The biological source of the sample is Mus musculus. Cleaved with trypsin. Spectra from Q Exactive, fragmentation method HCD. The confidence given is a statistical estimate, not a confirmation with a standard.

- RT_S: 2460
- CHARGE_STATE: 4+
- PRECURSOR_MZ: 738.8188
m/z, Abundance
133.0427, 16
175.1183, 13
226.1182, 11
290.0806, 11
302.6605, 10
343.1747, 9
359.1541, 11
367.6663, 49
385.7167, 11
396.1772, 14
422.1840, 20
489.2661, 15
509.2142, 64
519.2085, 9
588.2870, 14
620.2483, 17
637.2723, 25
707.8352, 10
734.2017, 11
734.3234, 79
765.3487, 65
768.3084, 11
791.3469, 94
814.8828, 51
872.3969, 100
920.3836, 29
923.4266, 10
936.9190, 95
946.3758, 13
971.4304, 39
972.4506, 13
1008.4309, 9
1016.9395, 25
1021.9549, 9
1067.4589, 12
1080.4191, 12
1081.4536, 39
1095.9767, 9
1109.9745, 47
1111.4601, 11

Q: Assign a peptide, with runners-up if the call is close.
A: GYRPNPLGNRC(+57.02)EDVDEC(+57.02)EGPQSSC(+57.02)R, 99%

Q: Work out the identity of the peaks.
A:
175.1183: y1
422.1840: y3
509.2142: y4
637.2723: y5
734.3234: y6
367.6663: y6^2
791.3469: y7
396.1772: y7^2
920.3836: y8
1080.4191: y9
588.2870: b5
343.1747: b6^2
707.8352: b12^2
765.3487: b13^2
814.8828: b14^2
872.3969: b15^2
936.9190: b16^2
1016.9395: b17^2
1081.4536: b18^2
1109.9745: b19^2
620.2483: y5-NH3
359.1541: y6-NH3^2
226.1182: PQ internal
290.0806: C(+57.02)E internal
133.0427: immonium C(cam)

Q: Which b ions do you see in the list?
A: b5, b6, b12, b13, b14, b15, b16, b17, b18 and b19.